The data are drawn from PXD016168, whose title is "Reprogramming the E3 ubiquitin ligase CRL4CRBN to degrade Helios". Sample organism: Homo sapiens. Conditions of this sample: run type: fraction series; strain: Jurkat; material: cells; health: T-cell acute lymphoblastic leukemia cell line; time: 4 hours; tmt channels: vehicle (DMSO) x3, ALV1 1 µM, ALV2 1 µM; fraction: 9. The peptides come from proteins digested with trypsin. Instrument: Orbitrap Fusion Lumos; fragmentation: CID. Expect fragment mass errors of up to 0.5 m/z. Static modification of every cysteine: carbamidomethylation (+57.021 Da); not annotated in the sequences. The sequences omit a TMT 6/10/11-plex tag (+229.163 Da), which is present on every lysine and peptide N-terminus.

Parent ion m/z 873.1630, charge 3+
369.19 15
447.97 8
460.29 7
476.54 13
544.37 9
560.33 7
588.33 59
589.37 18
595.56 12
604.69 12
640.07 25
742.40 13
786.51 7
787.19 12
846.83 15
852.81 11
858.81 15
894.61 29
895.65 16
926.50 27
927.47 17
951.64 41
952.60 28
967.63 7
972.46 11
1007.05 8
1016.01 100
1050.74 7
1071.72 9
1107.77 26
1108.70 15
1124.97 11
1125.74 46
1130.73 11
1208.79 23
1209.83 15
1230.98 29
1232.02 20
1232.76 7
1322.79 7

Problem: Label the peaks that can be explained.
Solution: 369.19 y3 | 447.97 y6++ | 460.29 b2 | 476.54 y7++ | 560.33 a3 | 588.33 b3 | 589.37 b3 iso1 | 640.07 b11-H2O++ | 742.40 b5 | 846.83 y15++ | 894.61 y6 | 895.65 y6 iso1 | 926.50 b7 | 927.47 b7 iso1 | 951.64 y7 | 952.60 y7 iso1 | 1016.01 y19++ | 1050.74 y8 | 1107.77 y9 | 1108.70 y9 iso1 | 1124.97 b19++ | 1208.79 y10 | 1209.83 y10 iso1

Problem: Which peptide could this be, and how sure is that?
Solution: ETQPGPSPTTALTGVGPAKPPR (confidence 99%)

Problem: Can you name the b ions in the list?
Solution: b2, b3, b5, b7 and b19.

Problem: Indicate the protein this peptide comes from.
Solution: Ras-related protein Rab-44 (RAB44, Q7Z6P3), residues 563 to 584.